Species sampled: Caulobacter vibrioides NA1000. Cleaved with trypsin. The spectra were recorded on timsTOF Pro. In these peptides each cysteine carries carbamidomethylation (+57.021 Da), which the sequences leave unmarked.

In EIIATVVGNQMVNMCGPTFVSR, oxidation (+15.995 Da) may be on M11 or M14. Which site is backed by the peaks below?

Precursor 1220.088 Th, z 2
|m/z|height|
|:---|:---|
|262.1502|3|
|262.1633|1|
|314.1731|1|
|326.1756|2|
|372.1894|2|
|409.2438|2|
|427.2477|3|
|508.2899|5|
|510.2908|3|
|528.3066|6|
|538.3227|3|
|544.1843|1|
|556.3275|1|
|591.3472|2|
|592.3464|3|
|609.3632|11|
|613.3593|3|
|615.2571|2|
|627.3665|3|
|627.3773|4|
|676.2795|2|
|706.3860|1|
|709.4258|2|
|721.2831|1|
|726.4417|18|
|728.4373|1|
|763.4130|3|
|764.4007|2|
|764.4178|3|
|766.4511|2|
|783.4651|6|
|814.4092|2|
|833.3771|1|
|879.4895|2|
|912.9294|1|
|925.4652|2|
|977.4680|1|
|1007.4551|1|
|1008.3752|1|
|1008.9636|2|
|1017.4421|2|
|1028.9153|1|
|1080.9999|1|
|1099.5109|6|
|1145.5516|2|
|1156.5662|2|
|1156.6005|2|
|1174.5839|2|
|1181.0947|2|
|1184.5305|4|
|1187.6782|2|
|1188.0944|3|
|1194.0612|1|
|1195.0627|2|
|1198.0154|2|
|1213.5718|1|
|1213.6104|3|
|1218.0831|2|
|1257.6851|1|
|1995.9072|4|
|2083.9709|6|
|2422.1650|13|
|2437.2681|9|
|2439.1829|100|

Site: M14. Peptide: EIIATVVGNQMVNM[Oxidation]CGPTFVSR. A modification at M14 accounts for b11+ at 1156.6005 and y10+ at 1184.5305, whereas one at M11 does not.

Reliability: 0.98
Peak assignments:
parent+	2439.1829
b7+	726.4417
b6-H2O+	609.3632
b5+	528.3066
b8+	783.4651
y19+	2083.9709
y4+	508.2899
y18-NH3+	1995.9072
y10+	1184.5305
b5-H2O+	510.2908
y2+	262.1502
y7+	763.4130
b4+	427.2477
parent-CH4SO++	1188.0944
b6+	627.3665
b9-H2O+	879.4895
b11+	1156.6005
b4-H2O+	409.2438
y6+	706.3860